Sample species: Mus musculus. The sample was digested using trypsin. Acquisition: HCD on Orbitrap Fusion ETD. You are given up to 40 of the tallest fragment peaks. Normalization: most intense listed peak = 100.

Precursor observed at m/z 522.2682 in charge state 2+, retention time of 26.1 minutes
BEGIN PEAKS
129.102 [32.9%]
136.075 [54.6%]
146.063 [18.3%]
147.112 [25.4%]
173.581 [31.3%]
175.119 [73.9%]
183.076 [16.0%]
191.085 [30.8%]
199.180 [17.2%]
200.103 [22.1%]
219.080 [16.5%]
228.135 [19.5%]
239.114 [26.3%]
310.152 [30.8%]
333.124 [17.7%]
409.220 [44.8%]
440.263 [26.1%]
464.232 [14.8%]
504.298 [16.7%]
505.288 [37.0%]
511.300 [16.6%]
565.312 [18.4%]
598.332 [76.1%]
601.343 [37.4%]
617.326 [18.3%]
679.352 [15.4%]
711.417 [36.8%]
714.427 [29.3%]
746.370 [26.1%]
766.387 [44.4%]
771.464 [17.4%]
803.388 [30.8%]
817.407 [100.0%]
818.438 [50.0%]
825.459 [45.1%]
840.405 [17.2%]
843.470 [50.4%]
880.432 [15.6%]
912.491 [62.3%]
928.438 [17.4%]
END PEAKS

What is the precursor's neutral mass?
1042.522 Da = 2 × (m/z − 1.00728).

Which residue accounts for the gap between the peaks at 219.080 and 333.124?
The gap amounts to 114.044; the matching residue is asparagine (N) at residue mass 114.043.

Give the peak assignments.
y1+ +K at 147.112, y4+ +HGV at 440.263, y5+ +A at 511.300, y6+ +S at 598.332, y7+ +L at 711.417, y8+ +N at 825.459, y9+ +S at 912.491, b2+ +MS at 219.080, b3+ +N at 333.124, y1-H2O+ at 129.102, a2+ at 191.085, int(LSAH) at 409.220

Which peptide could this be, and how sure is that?
MSNLSAHGVK
ID confidence: firm

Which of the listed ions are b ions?
b2 and b3.

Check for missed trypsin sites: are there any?
The peptide contains none.

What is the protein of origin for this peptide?
Stalled ribosome sensor GCN1 (Gcn1, E9PVA8), residues 1487 to 1496.